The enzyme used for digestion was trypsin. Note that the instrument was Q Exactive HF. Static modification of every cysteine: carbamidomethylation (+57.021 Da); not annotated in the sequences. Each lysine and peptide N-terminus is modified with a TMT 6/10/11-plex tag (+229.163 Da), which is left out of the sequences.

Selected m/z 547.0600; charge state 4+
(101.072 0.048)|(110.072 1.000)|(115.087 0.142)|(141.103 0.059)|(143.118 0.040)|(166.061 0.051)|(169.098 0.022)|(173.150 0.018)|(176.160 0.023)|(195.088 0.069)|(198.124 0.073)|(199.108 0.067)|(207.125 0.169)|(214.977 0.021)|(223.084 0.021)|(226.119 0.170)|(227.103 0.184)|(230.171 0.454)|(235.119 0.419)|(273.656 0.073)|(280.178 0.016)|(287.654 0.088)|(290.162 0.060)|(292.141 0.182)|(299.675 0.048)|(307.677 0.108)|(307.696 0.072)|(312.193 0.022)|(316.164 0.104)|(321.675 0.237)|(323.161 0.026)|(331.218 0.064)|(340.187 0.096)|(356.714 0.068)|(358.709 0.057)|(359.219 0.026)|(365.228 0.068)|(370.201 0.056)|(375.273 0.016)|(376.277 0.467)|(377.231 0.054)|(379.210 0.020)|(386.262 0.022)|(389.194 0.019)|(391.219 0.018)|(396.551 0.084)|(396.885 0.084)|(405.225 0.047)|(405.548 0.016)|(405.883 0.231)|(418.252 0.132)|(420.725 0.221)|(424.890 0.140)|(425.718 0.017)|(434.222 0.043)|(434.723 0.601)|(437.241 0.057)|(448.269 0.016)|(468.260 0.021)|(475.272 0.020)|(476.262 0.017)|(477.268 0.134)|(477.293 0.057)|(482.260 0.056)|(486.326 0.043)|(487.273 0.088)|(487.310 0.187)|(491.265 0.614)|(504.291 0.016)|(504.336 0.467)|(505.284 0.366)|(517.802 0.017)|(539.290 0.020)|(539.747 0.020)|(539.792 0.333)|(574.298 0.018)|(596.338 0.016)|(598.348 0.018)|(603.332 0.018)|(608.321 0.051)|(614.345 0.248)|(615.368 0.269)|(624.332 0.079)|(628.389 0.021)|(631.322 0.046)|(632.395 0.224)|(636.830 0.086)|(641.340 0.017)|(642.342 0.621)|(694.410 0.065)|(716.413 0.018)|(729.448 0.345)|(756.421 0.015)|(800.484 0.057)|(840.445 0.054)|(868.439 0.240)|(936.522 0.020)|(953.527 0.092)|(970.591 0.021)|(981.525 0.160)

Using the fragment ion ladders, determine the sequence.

Neutral mass 2184.211 Da (precursor m/z 547.0600, 4+).

Reading from the C-terminal end, the y series starts at water plus a proton (19.018):
y1 376.277: +357.259 = K(+229.16)
y2 504.336: +128.059 = Q
y3 632.395: +128.059 = Q
y4 729.448: +97.053 = P
y5 800.484: +71.036 = A
y7 970.591: +170.107 = a gap, perhaps A + V, or G + L/I
Whole peptide (MH+) minus the last y ion: 1214.63 = unidentified residues

With a proton (1.007) as the starting point, the b ladder from the N-terminus reads:
b1 331.218: +330.211 = T with the terminal +229.16
b2 418.252: +87.034 = S
b3 505.284: +87.032 = S
b4 642.342: +137.058 = H
b6 868.439: +226.097 = a gap, perhaps E + P
b7 981.525: +113.086 = L/I

b 981.525 plus y 970.591 differs from the neutral mass plus two protons by 234.11 = a gap, perhaps A + Y, or F + S, or H + P

Partial sequence: TSSH<gap 226.097>L<gap 234.11><gap 170.107>APQQK. Read L as L or I.

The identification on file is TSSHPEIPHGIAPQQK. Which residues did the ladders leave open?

The gap of 226.097 is PE, calculated 226.095.
The gap of 234.11 is PH, calculated 234.112.
The gap of 170.107 is GI, calculated 170.106.
Whole peptide: calculated 2184.206 Da, measured 2184.211.

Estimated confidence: 99%
Interpreted peaks:
101.07  imm Q
110.07  imm H
141.10  internal AP-CO
169.10  internal AP
195.09  internal HG
198.12  internal PQ-CO
199.11  internal PE-CO
207.13  internal HP-CO
226.12  internal PQ
227.10  internal PE
230.17  whole tag
235.12  internal HP
292.14  internal PHG
321.68  b4^2
331.22  b1
340.19  internal PEI
356.71  y4-NH3^2
365.23  y4^2
370.20  b5^2
376.28  y1
379.21  internal HGIA
405.23  internal IPHG
405.88  b9^3
418.25  b2
424.89  b10^3
425.72  b6-H2O^2
434.72  b6^2
437.24  internal PEIP
476.26  internal PHGIA
477.29  a3
482.26  b7-H2O^2
486.33  y2-H2O
487.27  b3-H2O
487.31  y2-NH3
491.27  b7^2
504.34  y2
505.28  b3
539.79  b8^2
574.30  internal PEIPH
608.32  b9^2
614.35  a4
615.37  y3-NH3
624.33  b4-H2O
631.32  internal PEIPHG
632.40  y3
636.83  b10^2
642.34  b4
729.45  y4
800.48  y5
840.45  a6
868.44  b6
953.53  a7
970.59  y7
981.53  b7